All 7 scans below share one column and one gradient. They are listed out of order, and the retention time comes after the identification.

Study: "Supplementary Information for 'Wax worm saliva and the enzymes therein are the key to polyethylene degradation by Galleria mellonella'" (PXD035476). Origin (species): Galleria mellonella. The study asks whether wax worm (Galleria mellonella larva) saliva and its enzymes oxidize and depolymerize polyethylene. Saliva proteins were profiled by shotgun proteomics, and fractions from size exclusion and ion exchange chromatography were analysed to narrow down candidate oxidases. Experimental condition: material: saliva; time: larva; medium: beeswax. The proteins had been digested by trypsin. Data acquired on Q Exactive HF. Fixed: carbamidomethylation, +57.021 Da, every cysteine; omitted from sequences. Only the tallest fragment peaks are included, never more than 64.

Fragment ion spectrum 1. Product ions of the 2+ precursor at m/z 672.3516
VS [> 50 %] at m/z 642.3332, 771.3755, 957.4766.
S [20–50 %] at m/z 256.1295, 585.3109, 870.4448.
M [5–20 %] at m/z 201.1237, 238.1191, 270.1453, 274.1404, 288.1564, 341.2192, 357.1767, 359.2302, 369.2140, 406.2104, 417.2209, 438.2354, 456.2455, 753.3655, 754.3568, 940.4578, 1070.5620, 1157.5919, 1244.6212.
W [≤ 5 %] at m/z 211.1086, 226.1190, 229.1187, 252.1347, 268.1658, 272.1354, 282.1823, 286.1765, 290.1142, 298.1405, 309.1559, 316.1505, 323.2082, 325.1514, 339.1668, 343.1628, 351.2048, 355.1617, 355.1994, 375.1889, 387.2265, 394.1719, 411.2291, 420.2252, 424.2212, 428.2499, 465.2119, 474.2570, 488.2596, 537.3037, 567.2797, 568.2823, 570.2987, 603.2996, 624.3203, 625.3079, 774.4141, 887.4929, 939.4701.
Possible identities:
- VSSISVEGPAGANR | 99%
Labelled peaks: {"y4": 417.22, "y5": 488.26, "y6": 585.31, "y7": 642.33, "y8": 771.38, "y9": 870.44, "y10": 957.48, "y11": 1070.56, "y12": 1157.59, "y13": 1244.62, "b3": 274.14, "b4": 387.23, "b5": 474.26, "y2-NH3": 272.14, "y6-NH3": 568.28, "y7-NH3": 625.31, "y8-H2O": 753.37, "y8-NH3": 754.36, "y10-H2O": 939.47, "y10-NH3": 940.46, "y12-H2O^2": 570.30, "b3-H2O": 256.13, "b4-H2O": 369.21, "b5-H2O": 456.25, "a4": 359.23, "internal SI": 201.12, "internal VE-H2O": 211.11, "internal GPA": 226.12, "internal VE": 229.12, "internal SSI-H2O": 270.15, "internal SSI": 288.16, "internal SVE-H2O": 298.14, "internal SVE": 316.15, "internal EGPA": 355.16, "internal SSIS": 375.19}
RT (min): 18.2

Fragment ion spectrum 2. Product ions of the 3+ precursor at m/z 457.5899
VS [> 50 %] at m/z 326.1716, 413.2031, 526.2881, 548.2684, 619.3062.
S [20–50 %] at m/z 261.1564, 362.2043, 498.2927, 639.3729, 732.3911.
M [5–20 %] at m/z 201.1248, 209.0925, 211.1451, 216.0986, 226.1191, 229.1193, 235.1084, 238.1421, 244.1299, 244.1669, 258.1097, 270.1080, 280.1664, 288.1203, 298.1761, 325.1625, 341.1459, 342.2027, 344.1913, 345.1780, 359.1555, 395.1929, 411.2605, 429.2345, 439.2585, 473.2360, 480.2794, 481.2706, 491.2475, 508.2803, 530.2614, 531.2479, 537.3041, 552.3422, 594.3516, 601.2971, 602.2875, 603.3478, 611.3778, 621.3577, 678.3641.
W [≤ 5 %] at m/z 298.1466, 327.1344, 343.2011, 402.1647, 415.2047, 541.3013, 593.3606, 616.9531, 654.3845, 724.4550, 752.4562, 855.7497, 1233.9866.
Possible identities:
- SPLDILLAGETNK | 99%
Labelled peaks: {"y2": 261.16, "y3": 362.20, "y4": 491.25, "y5": 548.27, "y6": 619.31, "y7": 732.39, "b3": 298.18, "b4": 413.20, "b5": 526.29, "b6": 639.37, "b7": 752.46, "y2-NH3": 244.13, "y3-H2O": 344.19, "y3-NH3": 345.18, "y4-H2O": 473.24, "y5-H2O": 530.26, "y5-NH3": 531.25, "y6-H2O": 601.30, "b3-H2O": 280.17, "b4-H2O": 395.19, "b5-H2O": 508.28, "b6-H2O": 621.36, "a5": 498.29, "a6": 611.38, "internal LD-CO": 201.12, "internal PL": 211.15, "internal TN": 216.10, "internal LD": 229.12, "internal AGE": 258.11, "internal GET-H2O": 270.11, "internal GET": 288.12, "internal PLD": 326.17, "internal LDI": 342.20, "internal AGET": 359.16, "internal GETN": 402.16, "internal PLDI": 439.26, "internal PLDIL": 552.34}
RT (min): 54.6

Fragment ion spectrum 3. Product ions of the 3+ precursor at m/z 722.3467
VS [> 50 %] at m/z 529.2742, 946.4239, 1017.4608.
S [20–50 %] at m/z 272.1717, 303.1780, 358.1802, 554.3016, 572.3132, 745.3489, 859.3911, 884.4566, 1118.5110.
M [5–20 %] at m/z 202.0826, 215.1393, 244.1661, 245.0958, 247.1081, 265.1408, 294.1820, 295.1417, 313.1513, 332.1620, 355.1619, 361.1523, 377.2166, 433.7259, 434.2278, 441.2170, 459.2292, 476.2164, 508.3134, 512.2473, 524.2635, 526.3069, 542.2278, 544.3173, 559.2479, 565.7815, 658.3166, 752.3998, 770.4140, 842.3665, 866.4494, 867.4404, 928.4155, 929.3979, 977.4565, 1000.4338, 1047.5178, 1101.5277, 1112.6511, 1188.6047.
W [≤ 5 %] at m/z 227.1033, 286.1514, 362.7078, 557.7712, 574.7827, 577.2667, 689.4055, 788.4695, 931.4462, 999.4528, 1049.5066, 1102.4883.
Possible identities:
- M(+15.99)PITIPTNYTASNSEPEQR | 99%
Labelled peaks: {"y2": 303.18, "y4": 529.27, "y4^2": 265.14, "y5": 658.32, "y6": 745.35, "y7": 859.39, "y8": 946.42, "y9": 1017.46, "y10": 1118.51, "b2": 245.10, "b3": 358.18, "b4": 459.23, "b5": 572.31, "b7": 770.41, "b8": 884.46, "b9": 1047.52, "y2-NH3": 286.15, "y4-NH3": 512.25, "y7-NH3": 842.37, "y8-H2O": 928.42, "y8-NH3": 929.40, "y9-H2O": 999.45, "y9-NH3": 1000.43, "b3-CH4SO": 294.18, "b4-H2O": 441.22, "b5-CH4SO": 508.31, "b5-H2O": 554.30, "b7-H2O": 752.40, "b8-H2O": 866.45, "a5": 544.32, "internal SN": 202.08, "internal IT": 215.14, "internal EP": 227.10, "internal PTN-H2O": 295.14, "internal PTN": 313.15, "internal PEQ": 355.16, "internal PTNY": 476.22, "internal PTNYT": 577.27}
RT (min): 33.8

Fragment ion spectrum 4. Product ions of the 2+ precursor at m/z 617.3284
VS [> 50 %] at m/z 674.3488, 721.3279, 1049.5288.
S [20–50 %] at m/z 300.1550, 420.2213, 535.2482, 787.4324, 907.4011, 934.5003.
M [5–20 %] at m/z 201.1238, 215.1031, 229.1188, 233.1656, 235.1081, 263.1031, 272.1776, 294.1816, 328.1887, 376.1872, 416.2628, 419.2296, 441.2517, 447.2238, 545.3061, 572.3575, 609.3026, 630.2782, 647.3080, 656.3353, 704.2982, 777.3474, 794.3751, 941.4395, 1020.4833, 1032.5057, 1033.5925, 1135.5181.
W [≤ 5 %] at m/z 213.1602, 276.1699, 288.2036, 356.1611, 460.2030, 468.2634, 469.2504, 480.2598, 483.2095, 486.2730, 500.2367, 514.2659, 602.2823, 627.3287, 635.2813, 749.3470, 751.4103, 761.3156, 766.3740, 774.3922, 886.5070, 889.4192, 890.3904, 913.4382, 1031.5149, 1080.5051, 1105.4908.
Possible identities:
- ALDFIEEQLR | 99%
Labelled peaks: {"y2": 288.20, "y3": 416.26, "y4": 545.31, "y5": 674.35, "y6": 787.43, "y7": 934.50, "y8": 1049.53, "b3": 300.16, "b4": 447.22, "y5-H2O": 656.34, "y8-H2O": 1031.51, "y8-NH3": 1032.51, "a4": 419.23, "internal LDF": 376.19, "internal IEEQ": 500.24}
Probable co-eluting peptide: VDLWWDGSTR [z=2] - b2 215.10, y2 276.17, b3 328.19, y4 420.22, b4 514.27, y5 535.25, y6 721.33, y9 1135.52
RT (min): 46.5

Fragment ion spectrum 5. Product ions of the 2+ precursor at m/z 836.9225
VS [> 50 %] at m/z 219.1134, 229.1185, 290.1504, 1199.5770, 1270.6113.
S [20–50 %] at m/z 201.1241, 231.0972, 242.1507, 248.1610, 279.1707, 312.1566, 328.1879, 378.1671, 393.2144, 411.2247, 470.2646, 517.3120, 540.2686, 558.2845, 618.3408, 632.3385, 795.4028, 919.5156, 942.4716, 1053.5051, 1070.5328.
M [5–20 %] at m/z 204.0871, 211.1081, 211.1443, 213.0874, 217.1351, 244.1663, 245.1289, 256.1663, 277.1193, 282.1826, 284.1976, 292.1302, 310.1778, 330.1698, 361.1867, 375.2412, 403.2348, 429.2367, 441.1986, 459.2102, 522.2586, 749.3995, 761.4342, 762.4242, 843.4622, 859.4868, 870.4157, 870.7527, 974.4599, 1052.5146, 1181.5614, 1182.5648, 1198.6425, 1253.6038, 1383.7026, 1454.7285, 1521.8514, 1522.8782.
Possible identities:
- FAAIAEQFYDTQLR | 99%
Labelled peaks: {"y4": 517.31, "y5": 632.34, "y6": 795.40, "y7": 942.47, "y8": 1070.53, "y9": 1199.58, "y10": 1270.61, "y11": 1383.70, "y12": 1454.73, "b2": 219.11, "b3": 290.15, "b4": 403.23, "y8-H2O": 1052.51, "y8-NH3": 1053.51, "y9-H2O": 1181.56, "a4": 375.24, "internal QL": 242.15, "internal AAI": 256.17, "y9-H2O M+1": 1182.56}
RT (min): 52.4

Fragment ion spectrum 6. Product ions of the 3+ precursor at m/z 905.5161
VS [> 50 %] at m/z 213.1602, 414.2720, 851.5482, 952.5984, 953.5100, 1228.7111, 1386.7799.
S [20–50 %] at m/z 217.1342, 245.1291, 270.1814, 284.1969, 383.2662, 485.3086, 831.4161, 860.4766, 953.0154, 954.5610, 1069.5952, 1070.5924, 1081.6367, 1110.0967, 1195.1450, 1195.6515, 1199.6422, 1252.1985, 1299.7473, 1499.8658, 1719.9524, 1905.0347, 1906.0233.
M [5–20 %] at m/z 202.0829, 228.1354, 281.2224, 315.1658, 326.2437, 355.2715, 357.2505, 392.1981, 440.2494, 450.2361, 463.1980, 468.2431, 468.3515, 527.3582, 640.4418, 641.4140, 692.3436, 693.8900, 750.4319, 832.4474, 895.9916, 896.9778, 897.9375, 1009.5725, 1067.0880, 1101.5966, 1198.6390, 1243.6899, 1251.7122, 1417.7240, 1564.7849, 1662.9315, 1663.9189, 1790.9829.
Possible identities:
- IVLGLSNINAGYLSAFETPLRPGALK | 99%
Labelled peaks: {"y5": 485.31, "y6": 641.41, "y8": 851.55, "y9": 952.60, "y10": 1081.64, "y11": 1228.71, "y12": 1299.75, "y13": 1386.78, "y13^2": 693.89, "y14": 1499.87, "y14^2": 750.43, "y15": 1662.93, "y16": 1719.95, "y16^2": 860.48, "y17": 1790.98, "y17^2": 895.99, "y18": 1905.03, "y18^2": 953.02, "y19^2": 1009.57, "y21^2": 1110.10, "y23^2": 1195.15, "y24^2": 1251.71, "b2": 213.16, "b3": 326.24, "b4": 383.27, "y21-NH3^2": 1101.60, "b12-NH3": 1198.64, "a4": 355.27, "internal SN": 202.08, "internal NI": 228.14, "internal VLG": 270.18, "internal LGL": 284.20, "internal LSN": 315.17, "y18^2 M+1": 953.51, "y23^2 M+1": 1195.65, "b12-NH3 M+1": 1199.64, "y18 M+1": 1906.02}
RT (min): 69.8

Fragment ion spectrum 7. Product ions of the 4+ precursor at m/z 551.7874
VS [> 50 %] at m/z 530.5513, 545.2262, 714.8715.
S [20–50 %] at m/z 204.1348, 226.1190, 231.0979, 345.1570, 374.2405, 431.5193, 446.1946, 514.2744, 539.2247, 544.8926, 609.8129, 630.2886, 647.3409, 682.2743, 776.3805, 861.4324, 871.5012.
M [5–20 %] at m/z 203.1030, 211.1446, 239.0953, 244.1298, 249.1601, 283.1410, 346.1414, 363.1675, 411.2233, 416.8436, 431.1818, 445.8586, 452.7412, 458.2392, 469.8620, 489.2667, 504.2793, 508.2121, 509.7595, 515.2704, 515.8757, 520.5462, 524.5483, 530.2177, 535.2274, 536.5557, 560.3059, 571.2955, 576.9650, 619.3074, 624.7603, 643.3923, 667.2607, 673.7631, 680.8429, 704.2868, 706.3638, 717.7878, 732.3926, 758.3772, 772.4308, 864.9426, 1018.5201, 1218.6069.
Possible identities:
- QAYLGDKPIAENKESADGLGK | 99%
Labelled peaks: {"y2": 204.13, "y4": 374.24, "y5": 489.27, "y6": 560.31, "y7": 647.34, "y9^2": 452.74, "y10": 1018.52, "y10^2": 509.76, "y12": 1218.61, "y17^2": 864.94, "y17^3": 576.97, "b3": 363.17, "b3-H2O": 345.16, "b3-NH3": 346.14, "b4-H2O": 458.24, "b6-H2O": 630.29, "b13-NH3^2": 706.36, "internal PIAE": 411.22}
RT (min): 19.5